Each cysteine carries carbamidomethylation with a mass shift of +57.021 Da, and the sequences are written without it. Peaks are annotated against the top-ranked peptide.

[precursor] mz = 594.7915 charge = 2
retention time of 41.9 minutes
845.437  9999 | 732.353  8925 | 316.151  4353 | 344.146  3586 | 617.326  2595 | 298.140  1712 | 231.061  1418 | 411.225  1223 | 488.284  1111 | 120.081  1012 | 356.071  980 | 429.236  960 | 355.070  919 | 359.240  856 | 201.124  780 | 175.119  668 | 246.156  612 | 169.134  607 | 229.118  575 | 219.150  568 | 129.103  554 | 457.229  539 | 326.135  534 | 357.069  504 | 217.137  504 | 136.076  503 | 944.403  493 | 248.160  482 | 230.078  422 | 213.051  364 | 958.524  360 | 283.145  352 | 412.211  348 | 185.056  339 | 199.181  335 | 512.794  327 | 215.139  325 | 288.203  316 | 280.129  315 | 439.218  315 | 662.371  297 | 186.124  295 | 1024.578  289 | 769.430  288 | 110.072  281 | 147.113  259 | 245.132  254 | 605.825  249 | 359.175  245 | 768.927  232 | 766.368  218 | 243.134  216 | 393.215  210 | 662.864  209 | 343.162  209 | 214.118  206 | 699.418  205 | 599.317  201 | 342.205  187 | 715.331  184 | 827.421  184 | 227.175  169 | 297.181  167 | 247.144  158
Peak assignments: y1+ +R (175.119), y2+ +A (246.156), y3+ +L (359.240), y4+ +E (488.284), y5+ +E (617.326), y6+ +D (732.353), y7+ +I (845.437), y8+ +L (958.524), b2+ +DN[Deamidated] (231.061), b3+ +L (344.146), b4+ +I (457.229), y5-H2O+ (599.317), y6-NH3+ (715.331), y7-H2O+ (827.421), b2-H2O+ (213.051), b3-H2O+ (326.135), b4-H2O+ (439.218), a3+ (316.151), a4+ (429.236), internal-LI-CO (199.181), internal-N[Deamidated]L-CO (201.124), internal-EL-CO (215.139), internal-LI (227.175), internal-N[Deamidated]L (229.118), internal-EL (243.134), internal-N[Deamidated]LI (342.205)
Assignment: DN[Deamidated]LIDEELAR - high, 99%
PTMs: deamidation on N2
Elemental formula: C49H81N13O21
Theoretical neutral mass: 1187.5670 Da
Mass error: +1.2 ppm
Intensity explained: 71%
Bonds covered: 8 of 9
From protein: Cyclic nucleotide-gated channel alpha-3 (CNGA3, Q16281)
Protein positions: 609-618
Organism: Homo sapiens
Precursor neutral mass: 1187.568 Da

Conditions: The sample derives from Homo sapiens. Cleavage enzyme: trypsin. The peptide ions were fragmented by HCD.